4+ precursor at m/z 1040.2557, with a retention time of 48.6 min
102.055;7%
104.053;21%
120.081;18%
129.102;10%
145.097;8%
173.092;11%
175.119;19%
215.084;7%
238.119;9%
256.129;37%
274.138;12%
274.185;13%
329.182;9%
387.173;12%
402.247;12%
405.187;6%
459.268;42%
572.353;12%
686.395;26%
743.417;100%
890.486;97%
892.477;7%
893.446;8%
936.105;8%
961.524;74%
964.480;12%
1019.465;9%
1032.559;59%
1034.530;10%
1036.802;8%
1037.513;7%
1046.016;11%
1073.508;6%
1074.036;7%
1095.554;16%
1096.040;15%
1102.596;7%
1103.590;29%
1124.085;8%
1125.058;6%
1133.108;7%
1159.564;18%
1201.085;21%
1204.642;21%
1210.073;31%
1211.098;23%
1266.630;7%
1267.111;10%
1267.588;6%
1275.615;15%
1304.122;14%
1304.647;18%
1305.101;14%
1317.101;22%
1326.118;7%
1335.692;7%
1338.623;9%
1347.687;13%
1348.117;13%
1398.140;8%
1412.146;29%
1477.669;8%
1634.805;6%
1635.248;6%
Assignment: ATTMPLVFQSRDWTHGVYVGATMGSEMTAAAFGNIGQVR (99%)
Molecular formula: C182H281N51O55S3; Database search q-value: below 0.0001; From protein: Phosphoenolpyruvate carboxykinase [GTP] (pckG, B2URF0); Organism: Akkermansia muciniphila; Precursor neutral mass: 4156.994 Da
Identified fragments: y7 (743.42) | y8 (890.49) | y9 (961.52) | y10 (1032.56) | y4 (459.27) | b3-H2O (256.13) | b26++ (1412.15) | y11 (1103.59) | y6 (686.40) | immonium M (104.05) | b22-H2O++ (1201.09) | y12 (1204.64) | y1 (175.12) | immonium F (120.08) | b21++ (1159.56) | b19++ (1095.55) | b23++ (1275.62) | b24++ (1304.12) | y2 (274.19) | b12 (1347.69) | b3 (274.14) | b4-H2O (387.17) | y5 (572.35) | b17++ (964.48) | y3 (402.25) | b2 (173.09) | b18++ (1046.02) | b23-NH3++ (1267.11) | b25-H2O++ (1338.62) | internal VGAT (329.18) | a2 (145.10) | b27++ (1477.67) | y13 (1335.69) | immonium E (102.06) | b23-H2O++ (1266.63) | b18-NH3++ (1037.51) | b4 (405.19) | b14 (1634.81)

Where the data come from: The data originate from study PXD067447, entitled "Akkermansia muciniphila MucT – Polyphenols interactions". Taxon: Akkermansia muciniphila ATCC BAA-835. Sample details: strain: MucT (ATCC BAA-835); material: cells; medium: basal medium; treatment: vehicle control; time: 21 h. Enzyme: trypsin. Fragmentation by HCD; spectra measured on Orbitrap Exploris 480.